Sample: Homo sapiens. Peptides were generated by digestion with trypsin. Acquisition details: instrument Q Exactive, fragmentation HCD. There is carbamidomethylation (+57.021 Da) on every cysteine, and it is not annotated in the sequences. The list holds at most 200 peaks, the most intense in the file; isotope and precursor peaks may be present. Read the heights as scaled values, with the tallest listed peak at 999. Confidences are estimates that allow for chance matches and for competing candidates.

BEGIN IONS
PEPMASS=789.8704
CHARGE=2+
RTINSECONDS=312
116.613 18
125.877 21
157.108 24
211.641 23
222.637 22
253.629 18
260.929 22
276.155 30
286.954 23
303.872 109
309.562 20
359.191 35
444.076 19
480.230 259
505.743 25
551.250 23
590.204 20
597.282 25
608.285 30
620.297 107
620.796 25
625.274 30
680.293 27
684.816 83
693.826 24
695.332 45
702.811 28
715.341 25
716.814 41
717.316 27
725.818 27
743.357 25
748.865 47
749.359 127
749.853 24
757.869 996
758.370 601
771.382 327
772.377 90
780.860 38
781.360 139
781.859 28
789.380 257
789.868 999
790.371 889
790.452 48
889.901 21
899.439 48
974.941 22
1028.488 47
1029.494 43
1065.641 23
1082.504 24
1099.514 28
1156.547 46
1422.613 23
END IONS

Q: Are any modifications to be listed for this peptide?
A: Reportable modification: yes; oxidation on M10.

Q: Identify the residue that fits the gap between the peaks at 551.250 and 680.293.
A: The separation is 129.043, consistent with glutamate (E) at residue mass 129.043.

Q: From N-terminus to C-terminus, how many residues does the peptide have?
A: Peptide length = 12 residues.

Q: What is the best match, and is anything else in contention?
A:
* RHADQYKEQM(ox)EK	99%

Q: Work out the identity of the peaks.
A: 276.16 y2, 359.19 y3-CH4SO, 480.23 b4, 505.74 b8-H2O^2, 551.25 y4, 608.29 b5, 680.29 y5, 702.81 y11-H2O^2, 716.81 b11^2, 717.32 b11^2 iso1, 757.87 precursor-CH4SO^2, 758.37 precursor-CH4SO^2 iso1, 780.86 precursor-H2O^2, 781.36 precursor-NH3^2, 781.86 precursor-NH3^2 iso1, 789.87 precursor^2, 790.37 precursor^2 iso1, 899.44 b7, 1028.49 b8, 1029.49 b8 iso1, 1099.51 y8, 1156.55 b9, 1422.61 y11